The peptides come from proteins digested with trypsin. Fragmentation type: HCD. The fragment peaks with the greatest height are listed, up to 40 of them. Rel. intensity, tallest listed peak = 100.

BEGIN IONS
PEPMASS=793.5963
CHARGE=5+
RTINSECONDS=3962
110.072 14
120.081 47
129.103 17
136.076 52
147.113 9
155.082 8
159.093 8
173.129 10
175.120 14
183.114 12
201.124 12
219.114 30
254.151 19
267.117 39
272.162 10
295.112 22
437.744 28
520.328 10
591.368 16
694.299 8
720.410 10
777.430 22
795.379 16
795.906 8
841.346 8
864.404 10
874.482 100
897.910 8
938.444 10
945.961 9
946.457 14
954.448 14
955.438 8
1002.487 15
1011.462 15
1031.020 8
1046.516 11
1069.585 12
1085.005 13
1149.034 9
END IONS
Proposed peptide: ISALSEAGVIYVM[+15.9949]THDSIGLGEDGPTHQPIEHLASFR
Estimated probability: 60%
Measured neutral mass: 3962.945 Da
Fragment matches: 175.120 = y1 +R | 1069.585 = y9 | 945.961 = y17^2 | 1031.020 = y19^2 +GL | 201.124 = b2 +IS | 272.162 = b3 +A | 183.114 = b2-H2O | 254.151 = b3-H2O | 173.129 = a2 | 110.072 = immonium H | 120.081 = immonium F | 136.076 = immonium Y | 946.457 = y17^2 iso1